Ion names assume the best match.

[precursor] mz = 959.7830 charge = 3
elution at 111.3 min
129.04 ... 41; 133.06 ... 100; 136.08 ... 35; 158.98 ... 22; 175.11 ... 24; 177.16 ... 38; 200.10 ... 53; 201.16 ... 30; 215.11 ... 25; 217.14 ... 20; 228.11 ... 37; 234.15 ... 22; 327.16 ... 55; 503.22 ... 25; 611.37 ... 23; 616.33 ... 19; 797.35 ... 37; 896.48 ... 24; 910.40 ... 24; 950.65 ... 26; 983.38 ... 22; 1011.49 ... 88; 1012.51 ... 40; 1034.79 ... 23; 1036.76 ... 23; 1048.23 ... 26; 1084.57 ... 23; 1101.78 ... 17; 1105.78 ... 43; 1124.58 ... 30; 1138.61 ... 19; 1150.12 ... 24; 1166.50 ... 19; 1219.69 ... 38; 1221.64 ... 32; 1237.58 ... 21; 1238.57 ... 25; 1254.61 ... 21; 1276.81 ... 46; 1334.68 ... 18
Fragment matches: 234.15 y2; 611.37 y5; 797.35 y7; 910.40 y8; 1011.49 y9; 1124.58 y10; 1238.57 y11; 503.22 b4; 616.33 b5; 1254.61 b11; 129.04 y1-H2O; 1221.64 y11-NH3; 217.14 a2 or y2-NH3; 136.08 immonium Y; 1012.51 y9 isotope
Putative peptide: LMEEISYDASDLSGQNITIDADYVSK
Estimated confidence: 90%
PTMs: none
Chemical formula: C123H193N29O48S
Calculated mass: 2876.3274 Da
Precursor error: -0.1 ppm
Backbone bonds with an ion: 10 of 25
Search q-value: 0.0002
Precursor neutral mass: 2876.327 Da
Residues whose order the peaks leave open: L1-E4, S6-D11, L12-Q15, D20-A21, D22-V24, S25-K26

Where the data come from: The digest was prepared with trypsin. The instrument in this experiment was Orbitrap Fusion; ions were fragmented by HCD. The fragment scans are low resolution (about ±0.5 m/z).